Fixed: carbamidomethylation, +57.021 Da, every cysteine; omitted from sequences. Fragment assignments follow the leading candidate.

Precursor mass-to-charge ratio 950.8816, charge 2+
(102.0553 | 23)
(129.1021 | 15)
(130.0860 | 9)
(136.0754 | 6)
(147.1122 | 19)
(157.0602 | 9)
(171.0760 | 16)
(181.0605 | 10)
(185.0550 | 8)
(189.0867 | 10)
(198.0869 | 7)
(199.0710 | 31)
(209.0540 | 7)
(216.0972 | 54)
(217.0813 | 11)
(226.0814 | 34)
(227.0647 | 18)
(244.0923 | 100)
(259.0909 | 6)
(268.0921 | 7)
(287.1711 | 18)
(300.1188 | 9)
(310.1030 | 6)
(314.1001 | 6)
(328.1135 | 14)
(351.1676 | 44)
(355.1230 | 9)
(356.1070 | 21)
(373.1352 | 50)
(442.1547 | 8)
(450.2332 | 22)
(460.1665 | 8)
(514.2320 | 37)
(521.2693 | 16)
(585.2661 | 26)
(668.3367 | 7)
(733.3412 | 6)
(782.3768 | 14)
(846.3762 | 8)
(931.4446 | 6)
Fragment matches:
147.11: y1 +K
351.17: y3 +GM(+15.99)
514.23: y4 +Y
585.27: y5 +A
846.38: y7 +NF
244.09: b2 +NE
373.14: b3 +E
460.17: b4 +S
129.10: y1-H2O
130.09: y1-NH3
287.17: y3-CH4SO
450.23: y4-CH4SO
521.27: y5-CH4SO
668.34: y6-CH4SO
782.38: y7-CH4SO
226.08: b2-H2O
227.06: b2-NH3
355.12: b3-H2O
356.11: b3-NH3
442.15: b4-H2O
216.10: a2
171.08: internal-ST-H2O
189.09: internal-ST
199.07: internal-ES-H2O
217.08: internal-ES
259.09: internal-EE
102.06: Imm-E
136.08: Imm-Y
Rank 1: NEESTSEDYNFAYGM(+15.99)K (0.99)
Chemical formula: C80H113N19O33S; Calculated monoisotopic mass: 1899.7469 Da; Precursor error: +0.9 ppm; Intensity explained: 87%; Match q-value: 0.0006; Observed mass: 1899.749 Da

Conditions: Species of origin: Saccharomycopsis capsularis. Protease used: trypsin. The data come from Q Exactive. The peak lists were processed by MaxQuant, which moves fragments of known charge to their 1+ m/z.